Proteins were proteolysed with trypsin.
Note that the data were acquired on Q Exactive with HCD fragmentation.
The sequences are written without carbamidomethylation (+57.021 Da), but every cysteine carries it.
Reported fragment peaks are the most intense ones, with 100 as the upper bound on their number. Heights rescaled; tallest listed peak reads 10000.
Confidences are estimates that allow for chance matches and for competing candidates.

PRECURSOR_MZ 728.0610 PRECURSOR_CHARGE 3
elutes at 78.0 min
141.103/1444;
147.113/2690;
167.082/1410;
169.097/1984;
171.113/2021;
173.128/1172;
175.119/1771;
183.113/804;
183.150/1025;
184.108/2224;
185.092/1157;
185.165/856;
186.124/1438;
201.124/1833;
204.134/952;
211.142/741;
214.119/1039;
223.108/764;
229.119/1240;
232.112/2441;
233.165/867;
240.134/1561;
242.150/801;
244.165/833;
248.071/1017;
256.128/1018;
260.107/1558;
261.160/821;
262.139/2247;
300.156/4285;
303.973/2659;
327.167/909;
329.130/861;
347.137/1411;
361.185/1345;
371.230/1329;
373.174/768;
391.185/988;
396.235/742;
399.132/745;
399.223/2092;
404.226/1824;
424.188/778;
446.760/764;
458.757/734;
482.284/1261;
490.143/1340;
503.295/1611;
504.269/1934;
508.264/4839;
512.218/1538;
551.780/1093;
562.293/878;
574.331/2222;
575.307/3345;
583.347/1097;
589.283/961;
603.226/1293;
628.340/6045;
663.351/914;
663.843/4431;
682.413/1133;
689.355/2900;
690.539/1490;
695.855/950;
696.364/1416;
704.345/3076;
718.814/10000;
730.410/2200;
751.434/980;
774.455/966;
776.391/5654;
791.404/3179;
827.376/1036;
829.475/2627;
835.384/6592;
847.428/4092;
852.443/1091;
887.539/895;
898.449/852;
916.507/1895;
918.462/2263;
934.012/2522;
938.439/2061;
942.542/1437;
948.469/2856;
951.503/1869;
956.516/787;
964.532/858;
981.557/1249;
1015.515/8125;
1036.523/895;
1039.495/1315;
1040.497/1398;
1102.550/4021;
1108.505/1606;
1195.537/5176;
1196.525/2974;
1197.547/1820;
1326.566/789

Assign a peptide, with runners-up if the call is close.
LGEVPITVTAVSPAASDAVTQR, probability 0.99

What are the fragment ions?
y10 (1015.515), y7 (776.391), y10++ (508.264), b3 (300.156), y8 (847.428), y11 (1102.550), y6 (689.355), y9 (918.462), y5 (574.331), b4 (399.223), b2 (171.113), y3 (404.226), y1 (175.119), y4 (503.295), PAA internal (240.134), a4 (371.230), b10 (981.557), PITVTA internal (583.347), y11++ (551.780), SPA internal (256.128), SPAA internal (327.167), SDAV internal (373.174)
Apparently also in the isolation window: QMSCLMEALEDK, charge 2, m/z 727.82; its peaks: y1 (147.113), b2 (260.107), y2 (262.139), b3 (347.137), y3 (391.185), y4 (504.269), y5 (575.307), y6 (704.345), y7 (835.384), y8 (948.469), y9 (1108.505), y10 (1195.537)